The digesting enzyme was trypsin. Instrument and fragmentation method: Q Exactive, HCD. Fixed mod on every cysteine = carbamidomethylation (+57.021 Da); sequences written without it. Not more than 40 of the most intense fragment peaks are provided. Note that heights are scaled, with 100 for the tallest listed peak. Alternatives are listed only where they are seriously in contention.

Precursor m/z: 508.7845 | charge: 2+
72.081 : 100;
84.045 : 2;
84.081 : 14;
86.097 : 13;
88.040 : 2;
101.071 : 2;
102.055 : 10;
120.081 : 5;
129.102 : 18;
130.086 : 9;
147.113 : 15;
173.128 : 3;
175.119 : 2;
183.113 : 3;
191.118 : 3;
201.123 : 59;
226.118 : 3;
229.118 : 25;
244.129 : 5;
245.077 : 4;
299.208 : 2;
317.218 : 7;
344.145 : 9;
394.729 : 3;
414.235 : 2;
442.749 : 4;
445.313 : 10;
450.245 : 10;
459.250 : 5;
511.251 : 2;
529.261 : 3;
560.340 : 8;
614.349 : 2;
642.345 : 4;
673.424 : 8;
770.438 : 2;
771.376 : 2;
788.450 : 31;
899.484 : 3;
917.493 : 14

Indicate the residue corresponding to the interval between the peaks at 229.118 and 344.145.
The spacing comes out at 115.027. That corresponds to aspartate (D), residue mass 115.027.

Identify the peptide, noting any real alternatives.
VEDIDKGIK
Match probability: 99%

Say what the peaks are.
y1 (147.113); y3 (317.218); y4 (445.313); y5 (560.340); y6 (673.424); y7 (788.450); y7++ (394.729); y8 (917.493); y8++ (459.250); b2 (229.118); b3 (344.145); y1-H2O (129.102); y1-NH3 (130.086); y3-H2O (299.208); y7-H2O (770.438); y8-H2O (899.484); y8-H2O++ (450.245); a2 (201.123); DK internal (244.129); ED internal (245.077); IDKG internal (414.235); imm V (72.081); imm E-H2O (84.045); imm K-NH3 (84.081); imm L/I (86.097); imm D (88.040); imm E (102.055)

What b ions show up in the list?
b2 and b3.